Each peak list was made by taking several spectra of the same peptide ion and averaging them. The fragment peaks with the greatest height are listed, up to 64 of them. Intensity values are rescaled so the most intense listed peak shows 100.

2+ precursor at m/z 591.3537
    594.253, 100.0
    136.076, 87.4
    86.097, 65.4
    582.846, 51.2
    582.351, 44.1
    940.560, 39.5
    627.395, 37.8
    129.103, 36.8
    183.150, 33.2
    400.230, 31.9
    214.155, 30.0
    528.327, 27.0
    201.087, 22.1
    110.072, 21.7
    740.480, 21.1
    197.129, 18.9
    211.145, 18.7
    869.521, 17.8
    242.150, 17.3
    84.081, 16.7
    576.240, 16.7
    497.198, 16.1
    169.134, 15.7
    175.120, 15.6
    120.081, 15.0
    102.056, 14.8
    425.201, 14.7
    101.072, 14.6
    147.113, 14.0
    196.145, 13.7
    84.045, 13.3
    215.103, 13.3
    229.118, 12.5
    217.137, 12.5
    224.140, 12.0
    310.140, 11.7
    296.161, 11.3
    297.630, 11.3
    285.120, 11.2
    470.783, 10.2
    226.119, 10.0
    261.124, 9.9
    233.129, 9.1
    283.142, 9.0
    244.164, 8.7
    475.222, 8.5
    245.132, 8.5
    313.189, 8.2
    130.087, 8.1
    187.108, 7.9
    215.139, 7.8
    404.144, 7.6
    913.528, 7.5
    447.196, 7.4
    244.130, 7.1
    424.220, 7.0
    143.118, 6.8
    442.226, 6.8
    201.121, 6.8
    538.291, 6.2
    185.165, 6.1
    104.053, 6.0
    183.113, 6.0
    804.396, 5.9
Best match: QLAEIVKPQR, 0.99
Modified residues: none
Elemental formula: C52H92N16O15
Calculated mass: 1180.6928 Da
Protein's organism: Escherichia coli
Residues the ladder does not order: Q1-L2, P8-Q9
Fragment annotation:
    594.253, 100.0 "unassigned"
    136.076, 87.4 "unassigned"
    86.097, 65.4 "imm. L/I"
    582.846, 51.2 "parent-NH3 2+"
    582.351, 44.1 "parent-H2O 2+"
    940.560, 39.5 "y8"
    627.395, 37.8 "y5"
    129.103, 36.8 "unassigned"
    183.150, 33.2 "unassigned"
    400.230, 31.9 "y3"
    214.155, 30.0 "a2"
    528.327, 27.0 "y4"
    201.087, 22.1 "int AE"
    110.072, 21.7 "unassigned"
    740.480, 21.1 "y6"
    197.129, 18.9 "unassigned"
    211.145, 18.7 "unassigned"
    869.521, 17.8 "y7"
    242.150, 17.3 "b2"
    84.081, 16.7 "imm. K-NH3"
    576.240, 16.7 "unassigned"
    497.198, 16.1 "unassigned"
    169.134, 15.7 "unassigned"
    175.120, 15.6 "y1"
    120.081, 15.0 "unassigned"
    102.056, 14.8 "imm. E"
    425.201, 14.7 "b4-NH3"
    101.072, 14.6 "a1"
    147.113, 14.0 "unassigned"
    196.145, 13.7 "unassigned"
    84.045, 13.3 "imm. E-H2O"
    215.103, 13.3 "unassigned"
    229.118, 12.5 "unassigned"
    217.137, 12.5 "unassigned"
    224.140, 12.0 "b2-H2O"
    310.140, 11.7 "unassigned"
    296.161, 11.3 "b3-NH3"
    297.630, 11.3 "unassigned"
    285.120, 11.2 "unassigned"
    470.783, 10.2 "y8 2+"
    226.119, 10.0 "int PQ"
    261.124, 9.9 "unassigned"
    233.129, 9.1 "unassigned"
    283.142, 9.0 "unassigned"
    244.164, 8.7 "unassigned"
    475.222, 8.5 "unassigned"
    245.132, 8.5 "unassigned"
    313.189, 8.2 "b3"
    130.087, 8.1 "unassigned"
    187.108, 7.9 "unassigned"
    215.139, 7.8 "unassigned"
    404.144, 7.6 "unassigned"
    913.528, 7.5 "unassigned"
    447.196, 7.4 "unassigned"
    244.130, 7.1 "unassigned"
    424.220, 7.0 "b4-H2O"
    143.118, 6.8 "unassigned"
    442.226, 6.8 "b4"
    201.121, 6.8 "unassigned"
    538.291, 6.2 "b5-NH3"
    185.165, 6.1 "unassigned"
    104.053, 6.0 "unassigned"
    183.113, 6.0 "unassigned"
    804.396, 5.9 "unassigned"

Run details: In terms of species, the sample is from Escherichia coli. The data were collected using HCD fragmentation.